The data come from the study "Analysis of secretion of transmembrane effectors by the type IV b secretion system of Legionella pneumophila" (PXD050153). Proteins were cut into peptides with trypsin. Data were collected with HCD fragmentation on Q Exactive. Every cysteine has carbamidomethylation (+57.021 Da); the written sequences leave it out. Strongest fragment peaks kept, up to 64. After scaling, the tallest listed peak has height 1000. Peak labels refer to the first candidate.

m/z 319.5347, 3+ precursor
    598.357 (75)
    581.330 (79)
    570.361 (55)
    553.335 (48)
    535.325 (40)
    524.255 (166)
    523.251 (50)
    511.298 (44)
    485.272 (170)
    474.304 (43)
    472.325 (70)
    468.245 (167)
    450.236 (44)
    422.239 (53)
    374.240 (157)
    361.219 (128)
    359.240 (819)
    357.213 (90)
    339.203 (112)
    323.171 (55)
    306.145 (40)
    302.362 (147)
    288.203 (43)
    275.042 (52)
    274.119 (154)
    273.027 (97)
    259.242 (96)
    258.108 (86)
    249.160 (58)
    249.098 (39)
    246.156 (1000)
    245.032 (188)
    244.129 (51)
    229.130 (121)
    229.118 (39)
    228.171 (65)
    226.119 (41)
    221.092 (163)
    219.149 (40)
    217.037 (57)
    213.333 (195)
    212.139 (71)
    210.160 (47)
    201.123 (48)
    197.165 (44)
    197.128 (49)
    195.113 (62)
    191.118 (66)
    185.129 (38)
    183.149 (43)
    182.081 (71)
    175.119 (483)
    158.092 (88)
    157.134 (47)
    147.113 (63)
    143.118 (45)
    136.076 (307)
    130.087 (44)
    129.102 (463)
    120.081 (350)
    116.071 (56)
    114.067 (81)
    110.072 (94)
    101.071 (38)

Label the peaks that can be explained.
m/z 175.119: y1 +R
m/z 246.156: y2 +A
m/z 359.240: y3 +I
m/z 472.325: y4 +L
m/z 228.171: b2 +KV
m/z 357.213: b3 +E
m/z 485.272: b4 +Q
m/z 598.357: b5 +L
m/z 158.092: y1-NH3
m/z 229.130: y2-NH3
m/z 210.160: b2-H2O
m/z 339.203: b3-H2O
m/z 468.245: b4-NH3
m/z 581.330: b5-NH3
m/z 570.361: a5
m/z 157.134: internal IA-CO
m/z 185.129: internal IA
m/z 201.123: internal VE-CO
m/z 229.118: internal VE
m/z 258.108: internal EQ
m/z 101.071: imm(Q)

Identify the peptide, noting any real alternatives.
KVEQLIAR, 0.99

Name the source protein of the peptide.
DNA translocase FtsK (JBJ86_14875, A0A129WBF9), residues 593 to 600; the same sequence is also encoded elsewhere (other genes: 4).

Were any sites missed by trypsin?
Yes, 1; the enzyme did not cut after K1.

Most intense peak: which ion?
That's y2 at m/z 246.156, in other words the last 2 residues (AR), charge 1+.

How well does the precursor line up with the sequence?
Theoretical m/z = 319.5344, thus error = +0.8 ppm.